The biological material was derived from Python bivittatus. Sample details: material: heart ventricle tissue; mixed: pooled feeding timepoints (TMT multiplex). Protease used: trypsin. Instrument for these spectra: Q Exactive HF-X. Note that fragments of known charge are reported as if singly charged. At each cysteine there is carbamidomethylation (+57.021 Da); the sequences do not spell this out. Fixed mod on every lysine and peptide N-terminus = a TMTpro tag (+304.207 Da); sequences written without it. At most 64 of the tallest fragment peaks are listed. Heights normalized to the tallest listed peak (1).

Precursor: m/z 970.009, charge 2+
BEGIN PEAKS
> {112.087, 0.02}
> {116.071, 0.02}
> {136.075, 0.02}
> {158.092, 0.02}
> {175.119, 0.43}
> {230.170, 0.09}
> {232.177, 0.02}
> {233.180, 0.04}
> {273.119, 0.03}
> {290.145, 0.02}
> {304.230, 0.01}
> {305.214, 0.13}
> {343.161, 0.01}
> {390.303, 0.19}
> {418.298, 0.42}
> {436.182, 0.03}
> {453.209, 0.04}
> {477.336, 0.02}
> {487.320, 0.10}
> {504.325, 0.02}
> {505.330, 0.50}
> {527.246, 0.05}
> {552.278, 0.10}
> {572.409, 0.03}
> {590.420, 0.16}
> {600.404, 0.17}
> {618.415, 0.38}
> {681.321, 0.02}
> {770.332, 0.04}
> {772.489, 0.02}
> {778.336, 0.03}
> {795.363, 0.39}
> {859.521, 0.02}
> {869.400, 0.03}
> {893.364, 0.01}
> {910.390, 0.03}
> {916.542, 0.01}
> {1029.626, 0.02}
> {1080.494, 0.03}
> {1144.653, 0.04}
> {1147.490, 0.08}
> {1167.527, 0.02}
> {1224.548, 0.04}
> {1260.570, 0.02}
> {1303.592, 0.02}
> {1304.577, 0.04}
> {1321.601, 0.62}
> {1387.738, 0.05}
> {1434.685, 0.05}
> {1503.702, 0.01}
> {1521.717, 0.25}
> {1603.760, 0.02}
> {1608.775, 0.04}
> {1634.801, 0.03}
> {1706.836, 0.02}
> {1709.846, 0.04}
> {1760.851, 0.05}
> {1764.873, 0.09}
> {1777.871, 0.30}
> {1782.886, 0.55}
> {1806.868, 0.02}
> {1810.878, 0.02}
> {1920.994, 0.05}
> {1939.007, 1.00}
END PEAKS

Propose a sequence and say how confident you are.
ISIPGSGLDNEVYDR - secure, 99%

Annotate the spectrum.
y1 +R 175.119, y2 +D 290.145, y3 +Y 453.209, y4 +V 552.278, y5 +E 681.321, y6 +N 795.363, y7 +D 910.390, y9 +GL 1080.494, y10 +S 1167.527, y11 +G 1224.548, y12 +P 1321.601, y13 +I 1434.685, y14 +S 1521.717, b1 +I 418.298, b2 +S 505.330, b3 +I 618.415, b5 +PG 772.489, b6 +S 859.521, b7 +G 916.542, b8 +L 1029.626, b9 +D 1144.653, b11 +NE 1387.738, y1-NH3 158.092, y2-NH3 273.119, y3-NH3 436.182, y6-NH3 778.336, y7-NH3 893.364, y12-H2O 1303.592, y12-NH3 1304.577, y14-H2O 1503.702, b2-H2O 487.320, b3-H2O 600.404, a1 390.303, a2 477.336, a3 590.420, precursor 1939.007, internal-LDN 343.161, internal-PGSGLD 527.246, imm(R-NH3) 112.087, imm(Y) 136.075, tag ion 305.214

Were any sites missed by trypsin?
None were missed.

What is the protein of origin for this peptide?
Collagen alpha-1(XVIII) chain (COL18A1, A0A9F2WEF8), residues 922 to 936.

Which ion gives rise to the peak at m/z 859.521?
That's b6 at m/z 859.521, in other words the first 6 residues (ISIPGS), charge 1+.